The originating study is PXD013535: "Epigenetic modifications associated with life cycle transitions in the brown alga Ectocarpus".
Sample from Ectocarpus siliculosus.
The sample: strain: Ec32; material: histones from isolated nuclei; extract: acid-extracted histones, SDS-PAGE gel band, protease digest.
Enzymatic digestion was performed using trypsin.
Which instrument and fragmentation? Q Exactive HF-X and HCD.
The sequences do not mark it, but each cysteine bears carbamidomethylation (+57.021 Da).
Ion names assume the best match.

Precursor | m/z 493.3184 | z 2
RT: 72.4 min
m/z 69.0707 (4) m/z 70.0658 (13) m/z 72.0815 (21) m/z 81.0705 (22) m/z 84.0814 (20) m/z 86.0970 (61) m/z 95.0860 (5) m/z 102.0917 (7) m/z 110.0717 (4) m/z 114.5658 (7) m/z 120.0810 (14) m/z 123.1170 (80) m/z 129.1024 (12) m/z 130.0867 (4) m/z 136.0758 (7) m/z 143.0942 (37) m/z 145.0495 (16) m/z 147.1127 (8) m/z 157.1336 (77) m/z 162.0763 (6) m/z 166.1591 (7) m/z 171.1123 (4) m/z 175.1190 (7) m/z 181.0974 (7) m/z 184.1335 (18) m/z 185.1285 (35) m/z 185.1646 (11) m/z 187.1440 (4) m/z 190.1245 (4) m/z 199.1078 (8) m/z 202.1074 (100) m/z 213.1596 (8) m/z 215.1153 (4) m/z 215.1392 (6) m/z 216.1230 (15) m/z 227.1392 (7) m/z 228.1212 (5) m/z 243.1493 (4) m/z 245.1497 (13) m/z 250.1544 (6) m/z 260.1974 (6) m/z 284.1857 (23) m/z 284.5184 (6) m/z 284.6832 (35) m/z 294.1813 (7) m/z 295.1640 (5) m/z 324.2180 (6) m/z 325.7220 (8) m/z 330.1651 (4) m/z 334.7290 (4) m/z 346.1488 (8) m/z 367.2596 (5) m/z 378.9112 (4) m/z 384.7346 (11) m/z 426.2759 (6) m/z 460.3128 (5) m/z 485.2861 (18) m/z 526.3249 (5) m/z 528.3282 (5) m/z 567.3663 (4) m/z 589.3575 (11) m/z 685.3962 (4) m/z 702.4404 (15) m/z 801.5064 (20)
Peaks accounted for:
147.11 y1+ +K
260.20 y2+ +L
460.31 y4+ +SL
589.36 y5+ +E
702.44 y6+ +L
801.51 y7+ +V
185.13 b2+ +AI
526.32 b5+ +VLE
129.10 y1-H2O+
130.09 y1-NH3+
157.13 a2+
330.17 int(LES)
72.08 immonium V
84.08 immonium K-NH3
86.10 immonium L/I
Top hit: AIVLESLLK, probability 0.99
Modified residues: none; Elemental formula: C46H84N10O13; Precursor error: +0.3 ppm; Share of listed intensity explained: 33%; Taxon: Ectocarpus siliculosus; Precursor neutral mass: 984.622 Da; Stretches of unproven order: A1-I2, S6-L7